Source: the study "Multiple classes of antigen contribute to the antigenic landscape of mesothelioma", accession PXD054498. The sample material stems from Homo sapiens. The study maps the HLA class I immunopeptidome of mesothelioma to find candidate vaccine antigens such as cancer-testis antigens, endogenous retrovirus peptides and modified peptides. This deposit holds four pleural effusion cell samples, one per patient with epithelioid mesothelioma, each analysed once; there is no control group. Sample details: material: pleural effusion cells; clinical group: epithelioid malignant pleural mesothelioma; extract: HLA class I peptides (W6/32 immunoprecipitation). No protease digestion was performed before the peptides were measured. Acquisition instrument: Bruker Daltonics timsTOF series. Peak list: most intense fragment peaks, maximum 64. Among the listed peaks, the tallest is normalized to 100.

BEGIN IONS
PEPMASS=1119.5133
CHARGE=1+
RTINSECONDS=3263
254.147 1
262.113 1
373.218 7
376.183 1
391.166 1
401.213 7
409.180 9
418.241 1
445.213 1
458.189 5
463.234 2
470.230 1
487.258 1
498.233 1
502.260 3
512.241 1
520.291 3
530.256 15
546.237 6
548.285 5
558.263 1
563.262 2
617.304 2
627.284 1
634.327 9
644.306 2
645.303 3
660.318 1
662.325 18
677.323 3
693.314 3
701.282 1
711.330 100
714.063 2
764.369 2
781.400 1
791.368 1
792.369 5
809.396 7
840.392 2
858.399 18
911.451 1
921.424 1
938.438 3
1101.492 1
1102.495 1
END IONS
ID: NFFPGVFEY (prob. 0.99)
Modifications: none
Molecular formula: C57H70N10O14
Share of listed intensity explained: 84%
Species: Homo sapiens
Neutral mass: 1118.506 Da
Order taken from the database: N1-F2, P4-G5
Peaks accounted for: 254.147 int(PGV); 262.113 b2; 376.183 int(VFE); 401.213 int(FPGV); 409.180 b3; 458.189 y3; 530.256 int(PGVFE); 546.237 b5-NH3; 563.262 b5; 634.327 a6; 644.306 b6-H2O; 645.303 b6-NH3; 662.325 b6; 693.314 y6-H2O; 711.330 y6; 781.400 a7; 791.368 b7-H2O; 792.369 b7-NH3; 809.396 b7; 840.392 y7-H2O; 858.399 y7; 921.424 b8-NH3; 938.438 b8; 1101.492 precursor-H2O; 1102.495 precursor-NH3